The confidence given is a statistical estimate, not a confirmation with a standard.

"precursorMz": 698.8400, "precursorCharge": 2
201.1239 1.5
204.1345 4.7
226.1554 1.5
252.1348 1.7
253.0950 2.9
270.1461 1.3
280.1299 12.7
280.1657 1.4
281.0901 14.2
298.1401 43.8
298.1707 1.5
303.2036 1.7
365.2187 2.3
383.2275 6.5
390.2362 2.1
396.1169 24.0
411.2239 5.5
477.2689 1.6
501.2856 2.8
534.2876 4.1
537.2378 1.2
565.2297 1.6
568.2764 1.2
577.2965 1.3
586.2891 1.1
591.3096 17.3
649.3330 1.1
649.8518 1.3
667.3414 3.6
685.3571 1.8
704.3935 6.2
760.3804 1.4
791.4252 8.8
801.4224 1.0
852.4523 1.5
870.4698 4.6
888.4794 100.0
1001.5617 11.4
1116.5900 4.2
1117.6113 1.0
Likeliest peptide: S(+79.97)LDLPSIGGSSVGK - 99%
Mods: phosphorylation on S1 | Chemical formula: C56H98N15O24P | Precursor error: +0.6 ppm | Explained intensity: 85% | Cleavages seen: 11 of 13 | Protein match: Synergin gamma (SYNRG, Q9UMZ2) | Observed mass: 1395.665 Da
Peak identities: 201.1239 (internal SI), 204.1345 (y_2), 253.0950 (a_2), 281.0901 (b_2), 298.1401 (b_3-H3PO4), 303.2036 (y_3), 390.2362 (y_4), 396.1169 (b_3), 411.2239 (b_4-H3PO4), 477.2689 (y_5), 501.2856 (y_11++), 534.2876 (y_6), 591.3096 (y_7), 649.8518 (parent-H3PO4++), 704.3935 (y_8), 791.4252 (y_9), 870.4698 (y_10-H2O), 888.4794 (y_10), 1001.5617 (y_11), 1116.5900 (y_12)

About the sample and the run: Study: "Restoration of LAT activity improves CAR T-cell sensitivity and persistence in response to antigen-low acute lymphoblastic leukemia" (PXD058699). Sample species: Homo sapiens. Cleaved with trypsin. Note that the instrument was Q Exactive HF-X. Charge deconvolution was applied to those fragments whose charge was readable.